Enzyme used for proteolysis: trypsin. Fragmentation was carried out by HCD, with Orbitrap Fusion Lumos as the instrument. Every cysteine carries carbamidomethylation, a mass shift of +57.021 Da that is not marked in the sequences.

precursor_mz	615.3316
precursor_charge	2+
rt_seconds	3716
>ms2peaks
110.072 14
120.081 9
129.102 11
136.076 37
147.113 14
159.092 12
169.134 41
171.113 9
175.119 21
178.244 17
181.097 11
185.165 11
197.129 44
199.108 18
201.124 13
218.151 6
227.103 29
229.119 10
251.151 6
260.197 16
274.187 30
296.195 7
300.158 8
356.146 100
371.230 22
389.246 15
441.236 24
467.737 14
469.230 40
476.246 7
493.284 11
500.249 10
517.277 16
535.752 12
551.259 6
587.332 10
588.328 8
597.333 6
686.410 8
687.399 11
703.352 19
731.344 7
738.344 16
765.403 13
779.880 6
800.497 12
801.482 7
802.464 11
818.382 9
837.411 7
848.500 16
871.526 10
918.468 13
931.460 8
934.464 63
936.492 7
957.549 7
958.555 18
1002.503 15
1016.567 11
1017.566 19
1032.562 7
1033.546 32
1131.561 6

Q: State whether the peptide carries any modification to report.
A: Yes. Present: deamidation on N7.

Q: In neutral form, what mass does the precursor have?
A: First m/z − 1.00728, then × 2: 1228.649 Da.

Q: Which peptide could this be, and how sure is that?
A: VPVPVFN[+0.9840]SDVR
Conf.: 0.95

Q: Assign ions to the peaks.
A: 120.081 imm. F; 169.134 a2; 175.119 y1; 197.129 b2; 274.187 y2; 296.195 b3; 467.737 y8 2+; 476.246 y4; 517.277 y9 2+; 738.344 y6; 837.411 y7; 934.464 y8; 1033.546 y9